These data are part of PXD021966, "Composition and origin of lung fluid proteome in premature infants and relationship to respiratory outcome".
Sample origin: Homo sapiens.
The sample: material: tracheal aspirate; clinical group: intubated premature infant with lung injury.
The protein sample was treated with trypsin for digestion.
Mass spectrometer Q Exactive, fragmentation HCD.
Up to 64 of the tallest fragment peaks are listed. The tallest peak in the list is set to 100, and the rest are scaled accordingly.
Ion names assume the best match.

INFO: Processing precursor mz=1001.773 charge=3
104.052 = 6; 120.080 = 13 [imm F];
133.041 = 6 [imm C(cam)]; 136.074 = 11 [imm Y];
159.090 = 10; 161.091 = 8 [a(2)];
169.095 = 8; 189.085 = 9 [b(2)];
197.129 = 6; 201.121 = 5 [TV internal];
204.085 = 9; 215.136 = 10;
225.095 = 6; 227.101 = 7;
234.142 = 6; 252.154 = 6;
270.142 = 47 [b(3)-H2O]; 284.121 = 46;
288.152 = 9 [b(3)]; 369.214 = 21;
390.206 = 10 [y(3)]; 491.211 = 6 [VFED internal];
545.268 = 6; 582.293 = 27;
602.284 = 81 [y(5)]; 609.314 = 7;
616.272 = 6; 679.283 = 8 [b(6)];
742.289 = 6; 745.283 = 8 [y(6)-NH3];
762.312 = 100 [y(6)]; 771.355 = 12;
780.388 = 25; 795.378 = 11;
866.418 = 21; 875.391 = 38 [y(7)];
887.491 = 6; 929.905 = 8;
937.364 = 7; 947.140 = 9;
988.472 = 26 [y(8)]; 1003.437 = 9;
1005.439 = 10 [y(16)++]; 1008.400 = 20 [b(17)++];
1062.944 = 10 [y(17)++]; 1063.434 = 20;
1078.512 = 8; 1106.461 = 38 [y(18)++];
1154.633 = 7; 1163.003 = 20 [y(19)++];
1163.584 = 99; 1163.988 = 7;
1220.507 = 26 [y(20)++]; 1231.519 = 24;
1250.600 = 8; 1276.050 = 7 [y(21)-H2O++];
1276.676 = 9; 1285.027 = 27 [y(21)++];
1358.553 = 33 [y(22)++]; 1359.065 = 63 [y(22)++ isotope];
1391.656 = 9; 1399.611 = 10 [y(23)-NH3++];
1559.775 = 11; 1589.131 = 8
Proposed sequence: STVFEDLSDEAERDEYELLC[+57.0215]PDNTR, highly likely
PTMs: carbamidomethylation on C20
Share of listed intensity explained: 56%
Cleavages seen: 13 of 24
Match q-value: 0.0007